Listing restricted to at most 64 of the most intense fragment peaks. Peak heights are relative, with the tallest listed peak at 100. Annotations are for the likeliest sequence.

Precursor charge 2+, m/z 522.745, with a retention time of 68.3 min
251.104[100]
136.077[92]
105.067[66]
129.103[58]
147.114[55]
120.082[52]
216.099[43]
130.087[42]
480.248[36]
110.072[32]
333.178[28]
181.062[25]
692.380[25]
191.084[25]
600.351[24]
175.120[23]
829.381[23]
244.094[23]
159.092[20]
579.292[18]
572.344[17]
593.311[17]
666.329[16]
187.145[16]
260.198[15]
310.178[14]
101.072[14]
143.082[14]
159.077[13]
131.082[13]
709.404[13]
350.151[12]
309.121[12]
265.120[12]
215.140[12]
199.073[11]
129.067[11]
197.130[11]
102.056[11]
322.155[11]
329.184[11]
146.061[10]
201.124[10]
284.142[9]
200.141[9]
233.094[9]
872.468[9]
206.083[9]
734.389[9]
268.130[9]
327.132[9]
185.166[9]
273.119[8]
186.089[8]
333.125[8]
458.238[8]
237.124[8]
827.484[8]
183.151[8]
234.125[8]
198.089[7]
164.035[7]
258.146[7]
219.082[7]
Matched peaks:
101.072  imm(Q)
102.056  imm(E)
120.082  imm(F)
129.103  y1-H2O+
130.087  y1-NH3+
136.077  imm(Y)
147.114  y1+
159.092  imm(W)
198.089  b2-H2O+
199.073  b2-NH3+
216.099  b2+
258.146  y2-H2O+
333.178  y3+
480.248  y4+
666.329  y5+
Interpretation: SQYWFGEK
Probability correct: 0.99
Mods: none
Molecular formula: C50H65N11O14
Bond coverage: 5 of 7
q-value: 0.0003
Protein: Exomer complex subunit (BUD7, Q59N76)
Location: 87-94
Protein's organism: Candida albicans
Observed mass: 1043.475 Da
Stretches of unproven order: S1-Q2, G6-E7

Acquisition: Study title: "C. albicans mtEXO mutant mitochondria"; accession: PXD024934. Sample: Candida albicans. Recorded for this sample: material: isolated mitochondria; extract: FASP trypsin digest. Digestion protease: trypsin. For these measurements the instrument was LTQ Orbitrap Elite and fragmentation was done by HCD.